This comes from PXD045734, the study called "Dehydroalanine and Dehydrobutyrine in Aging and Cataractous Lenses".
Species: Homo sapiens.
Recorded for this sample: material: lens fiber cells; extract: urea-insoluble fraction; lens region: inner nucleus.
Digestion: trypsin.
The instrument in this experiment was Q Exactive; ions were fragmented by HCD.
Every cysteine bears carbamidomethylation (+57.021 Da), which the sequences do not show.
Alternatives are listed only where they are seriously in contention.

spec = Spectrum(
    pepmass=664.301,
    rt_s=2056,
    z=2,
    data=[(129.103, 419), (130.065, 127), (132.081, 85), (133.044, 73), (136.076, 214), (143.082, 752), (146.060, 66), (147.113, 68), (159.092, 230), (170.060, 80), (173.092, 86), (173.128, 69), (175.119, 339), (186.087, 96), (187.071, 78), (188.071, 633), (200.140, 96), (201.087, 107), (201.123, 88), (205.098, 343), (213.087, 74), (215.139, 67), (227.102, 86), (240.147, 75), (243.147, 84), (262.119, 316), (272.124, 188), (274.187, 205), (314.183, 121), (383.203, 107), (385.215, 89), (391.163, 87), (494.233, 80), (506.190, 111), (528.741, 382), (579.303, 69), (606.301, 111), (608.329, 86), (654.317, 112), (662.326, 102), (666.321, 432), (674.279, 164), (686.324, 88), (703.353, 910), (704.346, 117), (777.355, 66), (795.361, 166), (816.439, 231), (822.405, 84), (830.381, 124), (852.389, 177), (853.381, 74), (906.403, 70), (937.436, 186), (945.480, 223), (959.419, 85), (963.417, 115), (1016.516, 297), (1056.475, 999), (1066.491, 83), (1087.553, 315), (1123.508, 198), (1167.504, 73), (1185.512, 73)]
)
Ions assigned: 143.082 b(2) | 159.092 immonium W | 205.098 y(1) | 262.119 y(2) | 272.124 b(3) | 383.203 int. PER | 391.163 y(3) | 506.190 y(4) | 528.741 y(9)++ | 654.317 b(6) | 666.321 int. PERPAD | 674.279 y(6) | 822.405 b(8) | 830.381 y(7) | 937.436 b(9) | 959.419 y(8) | 1056.475 y(9) | 1066.491 b(10) | 1123.508 b(11) | 1167.504 y(10)-H2O | 1185.512 y(10)
Potential peptides:
  AAEPERPADEGW	0.99
Elemental formula: C57H82N16O21
Theoretical neutral mass: 1326.5840 Da
Share of listed intensity explained: 43%
Bond coverage: 9 of 11
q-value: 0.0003
Protein's organism: Homo sapiens